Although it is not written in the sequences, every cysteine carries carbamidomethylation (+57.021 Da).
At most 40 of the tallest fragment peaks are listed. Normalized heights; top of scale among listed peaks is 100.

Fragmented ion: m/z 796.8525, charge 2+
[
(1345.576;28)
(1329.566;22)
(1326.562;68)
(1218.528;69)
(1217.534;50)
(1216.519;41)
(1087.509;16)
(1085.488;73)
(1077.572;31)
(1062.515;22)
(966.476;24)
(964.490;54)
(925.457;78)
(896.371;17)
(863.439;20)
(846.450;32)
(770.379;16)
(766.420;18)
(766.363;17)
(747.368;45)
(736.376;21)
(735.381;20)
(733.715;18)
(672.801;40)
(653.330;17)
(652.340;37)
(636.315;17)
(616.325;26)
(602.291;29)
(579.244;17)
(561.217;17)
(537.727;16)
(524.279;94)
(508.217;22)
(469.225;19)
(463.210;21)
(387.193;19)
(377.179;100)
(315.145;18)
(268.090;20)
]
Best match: TFQMCCLQSYVR 99%
Mods: only the fixed ones
Monoisotopic mass: 1591.6945 Da
Precursor mass error: -2.6 ppm
Intensity explained: 42%
Backbone bonds with an ion: 6 of 11
Source protein: Beta-defensin 19 (Defb19, Q8K3I8)
Location: 50-61
Order not fixed by the main ion series: T1-F2, C6-L7, S9-R12
Annotation: 377.179 = b(3); 508.217 = b(4); 524.279 = y(4); 652.340 = y(5); 672.801 = y(10)++; 925.457 = y(7); 1085.488 = y(8); 1216.519 = y(9); 1326.562 = y(10)-H2O

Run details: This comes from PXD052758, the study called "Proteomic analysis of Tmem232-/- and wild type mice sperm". The sample is from Mus musculus. The sample: material: sperm from caudal epididymis; time: 8 weeks old; multiplexed genotypes: Tmem232 knockout and wild type. Digest: trypsin. Data were collected on timsTOF Pro. Where isotope peaks gave a fragment's charge, it was converted to its singly charged m/z.